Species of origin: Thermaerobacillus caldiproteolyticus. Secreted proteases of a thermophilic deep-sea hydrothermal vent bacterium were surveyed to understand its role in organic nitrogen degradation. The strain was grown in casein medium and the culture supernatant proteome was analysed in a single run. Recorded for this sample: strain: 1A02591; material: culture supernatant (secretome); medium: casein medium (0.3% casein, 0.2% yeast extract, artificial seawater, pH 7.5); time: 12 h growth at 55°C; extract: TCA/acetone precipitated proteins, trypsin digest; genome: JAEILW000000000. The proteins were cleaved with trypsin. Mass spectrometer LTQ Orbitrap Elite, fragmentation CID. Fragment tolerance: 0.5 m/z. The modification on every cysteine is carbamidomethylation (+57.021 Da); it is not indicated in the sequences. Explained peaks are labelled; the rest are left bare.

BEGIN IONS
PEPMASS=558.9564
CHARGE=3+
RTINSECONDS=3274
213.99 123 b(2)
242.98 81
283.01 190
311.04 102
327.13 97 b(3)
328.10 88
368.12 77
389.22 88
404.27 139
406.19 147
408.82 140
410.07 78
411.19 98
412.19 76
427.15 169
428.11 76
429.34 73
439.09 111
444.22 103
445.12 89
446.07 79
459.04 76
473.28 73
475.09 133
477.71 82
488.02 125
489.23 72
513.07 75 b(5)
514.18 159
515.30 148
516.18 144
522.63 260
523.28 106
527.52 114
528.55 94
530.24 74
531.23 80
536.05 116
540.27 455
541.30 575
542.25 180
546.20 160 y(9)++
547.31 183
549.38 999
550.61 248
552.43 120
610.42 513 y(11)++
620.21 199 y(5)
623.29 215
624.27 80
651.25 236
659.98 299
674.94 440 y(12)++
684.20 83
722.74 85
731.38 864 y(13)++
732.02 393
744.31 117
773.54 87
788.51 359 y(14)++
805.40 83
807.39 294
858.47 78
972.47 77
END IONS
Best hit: VNLEGAKETIEQESK
Est. probability: 98%
Elemental formula: C70H119N19O28
Precursor mass error: +0.1 ppm
Share of listed intensity explained: 24%
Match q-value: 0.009
Protein: YbbR domain-containing protein (HNR31_003069, A0A7V9Z908)
Stretches of unproven order: K7-I10, E11-K15